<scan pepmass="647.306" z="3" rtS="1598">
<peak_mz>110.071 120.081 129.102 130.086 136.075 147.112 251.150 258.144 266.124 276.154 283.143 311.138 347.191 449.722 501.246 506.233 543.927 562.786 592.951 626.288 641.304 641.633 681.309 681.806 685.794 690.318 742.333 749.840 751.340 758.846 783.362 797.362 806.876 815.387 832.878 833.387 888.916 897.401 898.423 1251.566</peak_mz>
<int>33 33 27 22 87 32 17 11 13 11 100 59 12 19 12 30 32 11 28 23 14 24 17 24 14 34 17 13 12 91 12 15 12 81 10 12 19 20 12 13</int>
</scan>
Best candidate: YFLHQSHEEREHAEK - 99%
Formula: C85H122N26O27
Theoretical neutral mass: 1938.8973 Da
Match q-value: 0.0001
Species: Homo sapiens
Measured neutral mass: 1938.896 Da
Order not shown by the fragments: S6-E8, E9-H12
Annotation: [(283.143, "a2"), (758.846, "y12++"), (136.075, "immonium Y"), (815.387, "y13++"), (311.138, "b2"), (690.318, "y11++"), (120.081, "immonium F"), (110.071, "immonium H"), (147.112, "y1"), (543.927, "y13+++"), (506.233, "y12+++"), (592.951, "y14+++"), (129.102, "y1-H2O"), (681.806, "y11-NH3++"), (641.633, "p-NH3+++"), (626.288, "y10++"), (130.086, "y1-NH3"), (897.401, "b14++"), (888.916, "y14++"), (449.722, "y7++"), (251.150, "internal-LH"), (681.309, "y11-H2O++"), (797.362, "b12++"), (641.304, "p-H2O+++"), (266.124, "internal-HQ"), (1251.566, "y10"), (749.840, "y12-H2O++"), (347.191, "y3"), (806.876, "y13-NH3++"), (258.144, "y2-H2O"), (276.154, "y2"), (832.878, "b13++")]

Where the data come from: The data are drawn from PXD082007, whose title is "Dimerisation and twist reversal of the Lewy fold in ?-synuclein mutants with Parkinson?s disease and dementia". Species: Homo sapiens. Recorded for this sample: material: brain; extract: sarkosyl-insoluble fraction; method: label-free LC-MS/MS, Q Exactive Plus. The digesting enzyme was trypsin. Fragmentation was carried out by HCD.